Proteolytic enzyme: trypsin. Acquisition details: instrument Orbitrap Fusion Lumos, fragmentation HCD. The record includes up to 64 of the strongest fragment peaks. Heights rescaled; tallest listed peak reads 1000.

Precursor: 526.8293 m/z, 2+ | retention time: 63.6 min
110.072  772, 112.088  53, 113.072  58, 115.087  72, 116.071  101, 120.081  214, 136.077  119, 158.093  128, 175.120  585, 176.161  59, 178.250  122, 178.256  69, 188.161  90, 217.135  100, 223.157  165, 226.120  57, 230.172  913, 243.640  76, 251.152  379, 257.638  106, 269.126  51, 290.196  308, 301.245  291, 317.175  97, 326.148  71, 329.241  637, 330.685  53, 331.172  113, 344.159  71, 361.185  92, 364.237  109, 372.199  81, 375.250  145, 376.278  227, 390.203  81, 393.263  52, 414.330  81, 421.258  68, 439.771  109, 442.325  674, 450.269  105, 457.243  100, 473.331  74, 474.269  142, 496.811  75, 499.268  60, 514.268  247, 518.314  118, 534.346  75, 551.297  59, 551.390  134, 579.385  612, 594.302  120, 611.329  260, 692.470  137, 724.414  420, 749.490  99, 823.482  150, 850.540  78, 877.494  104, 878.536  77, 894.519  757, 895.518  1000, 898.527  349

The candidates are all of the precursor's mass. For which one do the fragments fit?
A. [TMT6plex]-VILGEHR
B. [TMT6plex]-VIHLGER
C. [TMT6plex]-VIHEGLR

Answer: B

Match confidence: 99%
Peak identities:
tag ion: 230.172
imm H: 110.072
b2: 442.325
b1: 329.241
b3: 579.385
y1: 175.120
y6: 724.414
internal-IH: 251.152
a1: 301.245
y5: 611.329
internal-IH-CO: 223.157
b5 2+: 375.250
y4: 474.269
b4: 692.470
a3: 551.390
y1-NH3: 158.093
y5-NH3: 594.302
parent-NH3 2+: 518.314
b6 2+: 439.771
internal-IHL: 364.237
y4-NH3: 457.243
b5: 749.490
y3: 361.185
a2: 414.330
a6: 850.540
b6: 878.536
y3-NH3: 344.159
internal-IHLG: 421.258
imm R-NH3: 112.088